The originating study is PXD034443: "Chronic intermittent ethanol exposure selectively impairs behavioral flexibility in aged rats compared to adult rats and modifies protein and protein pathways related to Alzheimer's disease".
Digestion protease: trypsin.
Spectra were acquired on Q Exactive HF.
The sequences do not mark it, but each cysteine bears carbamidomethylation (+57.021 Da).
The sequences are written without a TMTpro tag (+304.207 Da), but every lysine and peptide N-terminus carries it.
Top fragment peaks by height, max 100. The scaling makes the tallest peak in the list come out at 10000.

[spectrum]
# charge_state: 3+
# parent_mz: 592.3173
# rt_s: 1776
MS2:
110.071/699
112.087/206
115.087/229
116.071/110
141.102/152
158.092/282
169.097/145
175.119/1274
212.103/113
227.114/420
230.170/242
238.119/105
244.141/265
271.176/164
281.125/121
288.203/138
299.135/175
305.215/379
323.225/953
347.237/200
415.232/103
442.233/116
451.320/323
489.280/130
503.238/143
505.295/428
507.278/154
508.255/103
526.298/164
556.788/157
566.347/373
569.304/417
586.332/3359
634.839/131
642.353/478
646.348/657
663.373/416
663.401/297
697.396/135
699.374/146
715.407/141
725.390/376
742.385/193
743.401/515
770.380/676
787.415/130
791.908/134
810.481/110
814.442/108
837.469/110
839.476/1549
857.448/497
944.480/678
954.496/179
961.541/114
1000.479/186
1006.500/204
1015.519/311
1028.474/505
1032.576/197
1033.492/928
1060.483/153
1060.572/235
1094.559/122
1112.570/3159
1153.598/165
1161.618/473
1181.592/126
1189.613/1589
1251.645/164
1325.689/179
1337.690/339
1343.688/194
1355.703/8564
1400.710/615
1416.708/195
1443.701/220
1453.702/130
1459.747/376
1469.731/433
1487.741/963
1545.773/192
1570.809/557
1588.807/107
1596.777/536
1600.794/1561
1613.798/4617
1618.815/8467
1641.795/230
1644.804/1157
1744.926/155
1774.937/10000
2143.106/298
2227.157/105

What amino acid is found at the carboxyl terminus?
R, that is, arginine.

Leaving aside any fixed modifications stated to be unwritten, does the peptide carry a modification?
No.

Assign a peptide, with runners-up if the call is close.
DSRPASAAEPGGSLR
Match probability: 99%

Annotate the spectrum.
112.09: immonium R-NH3
141.10: int. PA-CO
158.09: y1-NH3
169.10: int. PA
175.12: y1
212.10: int. PGG
244.14: int. SR
271.18: y2-NH3
288.20: y2
299.14: int. PGGS
305.22: cleaved tag
415.23: y4-NH3
489.28: y5
507.28: b2
556.79: y12²⁺
569.30: y6-NH3
586.33: y6
634.84: y13²⁺
646.35: b3-NH3
663.37: b3
743.40: b4-NH3
791.91: b14-H2O²⁺
814.44: b5-NH3
857.45: y9
944.48: y10
1015.52: y11
1032.58: a8
1060.57: b8
1094.56: y12-H2O
1112.57: y12
1161.62: a9
1189.61: b9
1251.65: y13-NH3
1337.69: y14-H2O
1343.69: b11
1355.70: y14
1400.71: b12
1459.75: a13
1469.73: b13-H2O
1487.74: b13
1774.94: p

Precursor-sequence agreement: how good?
The theoretical m/z is 592.3171, which gives an error of +0.4 ppm.

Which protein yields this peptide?
C2CD2-like (C2cd2l, F7EUW3), residues 47 to 61.